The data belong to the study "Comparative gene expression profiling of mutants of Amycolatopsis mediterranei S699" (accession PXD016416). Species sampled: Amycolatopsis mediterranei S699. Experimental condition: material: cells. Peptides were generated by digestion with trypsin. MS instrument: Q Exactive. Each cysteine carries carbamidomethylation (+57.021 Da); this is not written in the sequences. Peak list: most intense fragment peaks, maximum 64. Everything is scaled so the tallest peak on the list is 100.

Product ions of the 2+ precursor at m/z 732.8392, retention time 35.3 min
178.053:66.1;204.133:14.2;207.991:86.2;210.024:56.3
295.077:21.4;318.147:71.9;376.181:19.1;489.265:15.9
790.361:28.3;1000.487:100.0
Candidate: GIM(ox)M(ox)PIGEDIGDGK
Est. probability: 0.90
Modified residues: oxidation on M3 and oxidation on M4; Molecular formula: C60H101N15O23S2; Monoisotopic mass: 1463.6636 Da; Mass error: +0.2 ppm; Share of listed intensity explained: 56%; Bonds covered: 6 of 13; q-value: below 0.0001; Species: Amycolatopsis mediterranei
Peak annotations: y2 = 204.133 | y4 = 376.181 | y5 = 489.265 | y8 = 790.361 | y10 = 1000.487 | b3 = 318.147 | internal M(ox)M(ox) = 295.077